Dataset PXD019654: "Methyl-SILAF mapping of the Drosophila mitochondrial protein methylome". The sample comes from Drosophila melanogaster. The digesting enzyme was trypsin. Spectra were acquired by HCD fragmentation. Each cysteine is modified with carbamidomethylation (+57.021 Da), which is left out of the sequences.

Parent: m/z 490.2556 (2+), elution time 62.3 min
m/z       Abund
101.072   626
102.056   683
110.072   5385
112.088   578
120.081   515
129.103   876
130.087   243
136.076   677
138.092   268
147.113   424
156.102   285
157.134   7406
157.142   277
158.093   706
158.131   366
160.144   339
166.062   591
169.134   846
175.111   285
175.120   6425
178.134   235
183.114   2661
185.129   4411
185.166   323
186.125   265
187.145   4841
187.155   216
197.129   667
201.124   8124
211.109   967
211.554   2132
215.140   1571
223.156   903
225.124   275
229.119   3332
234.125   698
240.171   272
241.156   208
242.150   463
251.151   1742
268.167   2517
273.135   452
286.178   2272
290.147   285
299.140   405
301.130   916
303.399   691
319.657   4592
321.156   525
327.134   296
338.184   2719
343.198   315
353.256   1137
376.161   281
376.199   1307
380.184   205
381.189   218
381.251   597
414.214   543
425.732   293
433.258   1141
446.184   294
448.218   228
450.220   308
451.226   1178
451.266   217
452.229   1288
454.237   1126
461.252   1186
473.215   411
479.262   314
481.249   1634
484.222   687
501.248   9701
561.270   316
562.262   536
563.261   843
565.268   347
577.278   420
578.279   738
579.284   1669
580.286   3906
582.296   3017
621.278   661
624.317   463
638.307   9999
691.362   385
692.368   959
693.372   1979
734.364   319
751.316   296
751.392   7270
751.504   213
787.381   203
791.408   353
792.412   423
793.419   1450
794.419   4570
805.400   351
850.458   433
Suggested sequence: EVLHYYR (confident)
PTMs: none; Theoretical neutral mass: 978.4923 Da; Matched intensity: 52%; Observed mass: 978.497 Da; Stretches of unproven order: none
Ions assigned:
102.056,a1
110.072,imm(H)
112.088,imm(R-NH3)
136.076,imm(Y)
158.093,y1-NH3
175.120,y1
201.124,a2
211.109,b2-H2O
223.156,internal LH-CO
229.119,b2
251.151,internal LH
273.135,internal HY-CO
299.140,internal YY-CO
301.130,internal HY
319.657,y4^2
321.156,y2-NH3
327.134,internal YY
338.184,y2
376.199,y5^2
414.214,internal LHY
425.732,y6^2
451.266,a4
461.252,b4-H2O
479.262,b4
481.249,prec-H2O^2
484.222,y3-NH3
501.248,y3
577.278,internal LHYY
621.278,y4-NH3
624.317,b5-H2O
638.307,y4
734.364,y5-NH3
751.392,y5
787.381,b6-H2O
850.458,y6